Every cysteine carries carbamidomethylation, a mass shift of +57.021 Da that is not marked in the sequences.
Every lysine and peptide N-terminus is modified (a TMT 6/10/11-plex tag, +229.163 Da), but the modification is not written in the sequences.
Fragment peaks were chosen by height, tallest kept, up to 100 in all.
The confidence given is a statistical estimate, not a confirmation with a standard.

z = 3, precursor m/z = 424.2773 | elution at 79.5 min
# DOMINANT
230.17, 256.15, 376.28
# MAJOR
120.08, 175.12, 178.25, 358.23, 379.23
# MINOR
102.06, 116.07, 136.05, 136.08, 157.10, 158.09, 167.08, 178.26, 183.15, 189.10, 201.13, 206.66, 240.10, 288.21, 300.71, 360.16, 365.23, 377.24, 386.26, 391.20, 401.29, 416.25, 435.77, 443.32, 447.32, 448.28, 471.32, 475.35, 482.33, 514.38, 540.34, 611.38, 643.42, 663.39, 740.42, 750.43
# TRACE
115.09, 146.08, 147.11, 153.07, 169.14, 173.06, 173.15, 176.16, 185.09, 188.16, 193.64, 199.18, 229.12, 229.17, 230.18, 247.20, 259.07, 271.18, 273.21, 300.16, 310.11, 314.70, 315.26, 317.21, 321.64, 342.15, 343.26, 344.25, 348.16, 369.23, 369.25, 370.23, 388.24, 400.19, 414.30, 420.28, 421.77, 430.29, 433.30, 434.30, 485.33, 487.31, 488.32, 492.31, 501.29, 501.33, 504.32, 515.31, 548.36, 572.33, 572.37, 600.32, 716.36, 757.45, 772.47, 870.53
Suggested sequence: RIEEILIR (0.99)
PTMs: only the fixed ones
Theoretical neutral mass: 1269.7972 Da
Share of listed intensity explained: 28%
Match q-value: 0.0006
Residues the ladder does not order: none
Assigned peaks:
175.12 y1 +R
288.21 y2 +I
401.29 y3 +L
514.38 y4 +I
643.42 y5 +E
772.47 y6 +E
193.64 b1^2 +R
314.70 b3^2 +IE
757.45 b4 +E
379.23 b4^2
870.53 b5 +I
435.77 b5^2
492.31 b6^2 +L
158.09 y1-NH3
271.18 y2-NH3
482.33 b2-NH3
611.38 b3-NH3
740.42 b4-NH3
540.34 b7-NH3^2
102.06 immonium E
230.17 intact tag

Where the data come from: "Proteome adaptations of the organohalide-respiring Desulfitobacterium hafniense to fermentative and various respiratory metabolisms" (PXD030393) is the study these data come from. The sample under study is from Desulfitobacterium hafniense DCB-2. Sample conditions: strain: DCB-2; material: cells; extract: OFF-Gel peptide fraction; fraction: 06. The proteins had been digested by trypsin. Instrument used: Orbitrap Fusion Lumos. Fragmentation used: HCD.